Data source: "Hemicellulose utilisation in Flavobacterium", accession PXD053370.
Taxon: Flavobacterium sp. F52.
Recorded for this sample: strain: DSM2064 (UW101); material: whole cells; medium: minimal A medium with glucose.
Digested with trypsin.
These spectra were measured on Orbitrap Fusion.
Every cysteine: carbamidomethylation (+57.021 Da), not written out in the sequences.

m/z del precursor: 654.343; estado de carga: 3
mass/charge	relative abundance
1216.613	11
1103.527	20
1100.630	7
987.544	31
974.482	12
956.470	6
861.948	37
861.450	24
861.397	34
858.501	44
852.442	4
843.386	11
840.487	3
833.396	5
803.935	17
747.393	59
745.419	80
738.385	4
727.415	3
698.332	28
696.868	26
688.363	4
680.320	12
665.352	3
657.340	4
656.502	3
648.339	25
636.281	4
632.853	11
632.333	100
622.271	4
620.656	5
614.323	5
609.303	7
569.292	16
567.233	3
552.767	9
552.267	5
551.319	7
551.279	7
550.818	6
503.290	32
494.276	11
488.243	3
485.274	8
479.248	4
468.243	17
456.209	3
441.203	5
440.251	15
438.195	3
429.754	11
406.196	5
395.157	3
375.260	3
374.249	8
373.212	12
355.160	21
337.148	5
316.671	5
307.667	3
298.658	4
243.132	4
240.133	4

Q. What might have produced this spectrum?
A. [Gln->pyro-Glu]-QKDLTEYLELLEEAKR
Probability: 99%

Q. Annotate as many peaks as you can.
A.
- y3 +AKR, 374.249
- y4 +E, 503.290
- y5 +E, 632.333
- y5²⁺, 316.671
- y6 +L, 745.419
- y6²⁺, 373.212
- y7 +L, 858.501
- y7²⁺, 429.754
- y8 +E, 987.544
- y8²⁺, 494.276
- y9 +L, 1100.630
- y9²⁺, 550.818
- y11²⁺ +EY, 696.868
- y12²⁺ +T, 747.393
- y13²⁺ +L, 803.935
- y14²⁺ +D, 861.450
- b2 +[Gln->pyro-Glu]-QK, 240.133
- b3 +D, 355.160
- b4 +L, 468.243
- b5 +T, 569.292
- b6 +E, 698.332
- b7 +Y, 861.397
- b8 +L, 974.482
- b9 +E, 1103.527
- b9²⁺, 552.267
- b10 +L, 1216.613
- b11²⁺ +L, 665.352
- y5-H2O, 614.323
- y5-H2O²⁺, 307.667
- y6-H2O, 727.415
- y7-H2O, 840.487
- y11-NH3²⁺, 688.363
- y12-H2O²⁺, 738.385
- y14-H2O²⁺, 852.442
- b3-H2O, 337.148
- b5-H2O, 551.279
- b6-H2O, 680.320
- b7-H2O, 843.386
- b8-H2O, 956.470
- a4, 440.251
- a7, 833.396
- prec-H2O³⁺, 648.339
- internal LE, 243.132
- internal EYL, 406.196
- y9²⁺ M+1, 551.319
- y14²⁺ M+1, 861.948